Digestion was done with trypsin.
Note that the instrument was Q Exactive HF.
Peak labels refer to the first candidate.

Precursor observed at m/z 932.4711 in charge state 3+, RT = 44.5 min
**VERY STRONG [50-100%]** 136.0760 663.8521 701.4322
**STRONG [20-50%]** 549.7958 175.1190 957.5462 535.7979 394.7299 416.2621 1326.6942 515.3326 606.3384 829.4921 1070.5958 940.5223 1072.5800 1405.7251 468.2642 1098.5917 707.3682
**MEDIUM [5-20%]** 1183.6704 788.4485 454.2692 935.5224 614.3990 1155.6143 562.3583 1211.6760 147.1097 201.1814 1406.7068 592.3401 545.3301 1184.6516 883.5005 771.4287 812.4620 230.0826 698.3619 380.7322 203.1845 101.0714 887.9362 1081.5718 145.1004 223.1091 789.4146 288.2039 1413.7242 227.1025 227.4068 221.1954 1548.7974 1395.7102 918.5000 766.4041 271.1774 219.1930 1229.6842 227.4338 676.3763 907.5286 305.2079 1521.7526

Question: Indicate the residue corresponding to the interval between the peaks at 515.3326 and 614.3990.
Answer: Gap: 99.0664 | Match: valine (V) | Residue mass: 99.0684

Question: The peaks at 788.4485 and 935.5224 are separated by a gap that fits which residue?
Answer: Subtraction gives 147.0739, which matches the residue mass of phenylalanine (F) (147.0684).

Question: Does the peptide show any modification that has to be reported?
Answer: Yes, report an iTRAQ 8-plex tag on the N-terminus, deamidation on N8 and oxidation on M11.

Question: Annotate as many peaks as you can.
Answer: {"y1 +R": 175.1190, "y2 +I": 288.2039, "y4 +GA": 416.2621, "y5 +V": 515.3326, "y6 +V": 614.3990, "y7 +S": 701.4322, "y8 +Q": 829.4921, "y9 +Q": 957.5462, "y10 +D": 1072.5800, "b2 +(+304.21)-TR": 562.3583, "b4 +PE": 788.4485, "b4++": 394.7299, "b5 +F": 935.5224, "b5++": 468.2642, "b6 +Y": 1098.5917, "b6++": 549.7958, "b7 +L": 1211.6760, "b7++": 606.3384, "b8 +N(+0.98)": 1326.6942, "b8++": 663.8521, "b9 +S": 1413.7242, "b9++": 707.3682, "y2-NH3": 271.1774, "y8-NH3": 812.4620, "y9-NH3": 940.5223, "y11-CH4SO": 1155.6143, "b2-NH3": 545.3301, "b4-NH3": 771.4287, "b5-NH3": 918.5000, "b6-NH3": 1081.5718, "b9-H2O": 1395.7102, "b9-H2O++": 698.3619, "a5": 907.5286, "a6": 1070.5958, "a7": 1183.6704, "int. PE": 227.1025, "immonium Q": 101.0714, "immonium Y": 136.0760}

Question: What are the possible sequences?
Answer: (+304.21)-TRPEFYLN(+0.98)SYM(+15.99)DQQSVVGAIR - 99%

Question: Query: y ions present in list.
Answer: y1, y2, y4, y5, y6, y7, y8, y9 and y10.

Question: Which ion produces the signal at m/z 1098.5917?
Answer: The peak at m/z 1098.5917 is the ion b6, which here means the first 6 residues (TRPEFY), charge 1+.

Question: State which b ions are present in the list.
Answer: b2, b4, b5, b6, b7, b8 and b9.